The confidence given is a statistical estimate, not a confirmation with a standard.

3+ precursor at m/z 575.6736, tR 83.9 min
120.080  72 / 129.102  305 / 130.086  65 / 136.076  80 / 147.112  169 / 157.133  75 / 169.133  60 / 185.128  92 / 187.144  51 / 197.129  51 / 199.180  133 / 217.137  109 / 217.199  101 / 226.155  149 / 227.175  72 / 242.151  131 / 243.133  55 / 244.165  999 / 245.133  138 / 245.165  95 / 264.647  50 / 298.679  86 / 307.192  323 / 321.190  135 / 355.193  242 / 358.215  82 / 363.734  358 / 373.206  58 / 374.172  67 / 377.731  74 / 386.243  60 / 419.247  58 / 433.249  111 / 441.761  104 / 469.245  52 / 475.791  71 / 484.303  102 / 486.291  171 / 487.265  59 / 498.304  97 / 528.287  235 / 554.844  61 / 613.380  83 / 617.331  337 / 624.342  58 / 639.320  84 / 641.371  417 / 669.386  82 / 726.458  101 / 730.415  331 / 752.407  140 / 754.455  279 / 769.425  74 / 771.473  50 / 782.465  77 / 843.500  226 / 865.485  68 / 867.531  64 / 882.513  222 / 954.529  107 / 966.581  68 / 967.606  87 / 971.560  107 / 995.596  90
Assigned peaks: 147.112: y(1); 244.165: y(2); 373.206: y(3); 486.291: y(4); 617.331: y(5); 730.415: y(6); 843.500: y(7); 971.560: y(8); 528.287: b(4); 264.647: b(4)^2+; 641.371: b(5); 321.190: b(5)^2+; 754.455: b(6); 377.731: b(6)^2+; 882.513: b(7); 441.761: b(7)^2+; 995.596: b(8); 498.304: b(8)^2+; 554.844: b(9)^2+; 129.102: y(1)-H2O; 130.086: y(1)-NH3; 226.155: y(2)-H2O; 355.193: y(3)-H2O; 954.529: y(8)-NH3; 624.342: b(5)-NH3; 865.485: b(7)-NH3; 433.249: b(7)-NH3^2+; 613.380: a(5); 726.458: a(6); 967.606: a(8); 199.180: internal IL-CO; 217.137: internal LM-CO; 227.175: internal IL; 242.151: internal LQ; 243.133: internal EI; 245.133: internal LM; 358.215: internal LLM; 374.172: internal MLE; 245.165: y(2) isotope
What it could be:
1. KRNEILQLLMLEPK, secure
Modified residues: none
Formula: C77H137N21O21S
Error: -1.7 ppm
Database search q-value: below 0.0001
Protein match: Fe-S cluster assembly ATPase SufC (sufC, A0AAX1K0V3)
Protein positions: 152-165
Species: Streptococcus mutans
Precursor neutral mass: 1723.999 Da

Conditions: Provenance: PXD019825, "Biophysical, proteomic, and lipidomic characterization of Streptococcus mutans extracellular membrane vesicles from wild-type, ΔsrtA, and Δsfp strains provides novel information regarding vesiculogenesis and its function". The biological source of the sample is Streptococcus mutans serotype C. Proteins were cut into peptides with trypsin. Data were collected on Q Exactive HF.